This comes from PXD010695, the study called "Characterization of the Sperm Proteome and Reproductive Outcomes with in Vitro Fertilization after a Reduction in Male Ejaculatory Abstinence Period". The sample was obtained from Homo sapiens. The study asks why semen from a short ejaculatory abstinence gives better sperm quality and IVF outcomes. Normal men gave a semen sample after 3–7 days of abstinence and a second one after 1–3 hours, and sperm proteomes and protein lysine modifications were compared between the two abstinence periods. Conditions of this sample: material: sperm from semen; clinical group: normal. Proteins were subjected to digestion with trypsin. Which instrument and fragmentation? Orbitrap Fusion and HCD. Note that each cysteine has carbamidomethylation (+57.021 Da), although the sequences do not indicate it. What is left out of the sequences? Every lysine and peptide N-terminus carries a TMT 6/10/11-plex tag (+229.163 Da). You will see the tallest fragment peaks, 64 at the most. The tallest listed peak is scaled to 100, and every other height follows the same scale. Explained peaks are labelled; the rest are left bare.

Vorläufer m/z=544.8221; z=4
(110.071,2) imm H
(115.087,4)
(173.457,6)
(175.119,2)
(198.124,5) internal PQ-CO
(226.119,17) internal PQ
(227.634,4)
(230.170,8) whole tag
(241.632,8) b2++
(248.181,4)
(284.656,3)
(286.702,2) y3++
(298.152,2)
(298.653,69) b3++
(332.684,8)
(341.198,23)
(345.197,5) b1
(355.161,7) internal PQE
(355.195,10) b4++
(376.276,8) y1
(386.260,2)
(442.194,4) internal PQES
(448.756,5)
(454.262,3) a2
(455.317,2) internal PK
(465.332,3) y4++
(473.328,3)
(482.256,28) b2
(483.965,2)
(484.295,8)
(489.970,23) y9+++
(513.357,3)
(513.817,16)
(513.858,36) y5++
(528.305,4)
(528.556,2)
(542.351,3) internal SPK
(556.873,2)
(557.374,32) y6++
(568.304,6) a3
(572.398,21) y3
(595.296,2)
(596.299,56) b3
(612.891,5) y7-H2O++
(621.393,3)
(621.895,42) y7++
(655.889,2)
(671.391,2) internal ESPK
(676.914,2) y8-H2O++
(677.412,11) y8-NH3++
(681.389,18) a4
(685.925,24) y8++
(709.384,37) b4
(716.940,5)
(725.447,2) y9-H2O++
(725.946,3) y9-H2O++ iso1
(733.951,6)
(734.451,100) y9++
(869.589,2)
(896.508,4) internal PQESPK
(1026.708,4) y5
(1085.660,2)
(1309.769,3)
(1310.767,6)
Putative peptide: DHNIPQESPKPVK (confidence 99%)
Modified residues: only the fixed ones | Formula: C89[13C]12H165N22[15N]3O27 | Calculated mass: 2175.2620 Da | Error: -1.3 ppm | Order not fixed by the main ion series: P11-V12